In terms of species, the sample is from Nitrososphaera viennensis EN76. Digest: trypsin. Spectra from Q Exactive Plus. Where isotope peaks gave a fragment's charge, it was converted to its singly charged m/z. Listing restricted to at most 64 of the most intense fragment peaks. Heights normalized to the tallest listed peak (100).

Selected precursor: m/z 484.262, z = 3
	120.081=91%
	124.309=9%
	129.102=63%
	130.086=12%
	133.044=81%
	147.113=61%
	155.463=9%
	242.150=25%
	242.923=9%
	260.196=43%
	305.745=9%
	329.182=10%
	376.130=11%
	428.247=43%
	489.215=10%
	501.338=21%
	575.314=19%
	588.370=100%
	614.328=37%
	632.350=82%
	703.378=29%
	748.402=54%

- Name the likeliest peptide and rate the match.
  KAVEFGAC[+57.0215]SGAILK 99%

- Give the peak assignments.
  588.370  y(6)+
120.081  imm(F)
133.044  imm(C(cam))
129.102  y(1)-H2O+
147.113  y(1)+
748.402  y(7)+
260.196  y(2)+
428.247  b(4)+
614.328  b(6)-H2O+
703.378  b(7)+
242.150  int GAI
501.338  y(5)+
575.314  b(5)+
130.086  y(1)-NH3+
376.130  int GAC[+57.0215]S
329.182  int SGAI

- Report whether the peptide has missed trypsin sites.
  1 (after K1).

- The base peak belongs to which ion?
  The ion y(6)+ accounts for m/z 588.370: the last 6 residues (SGAILK), charge 1+.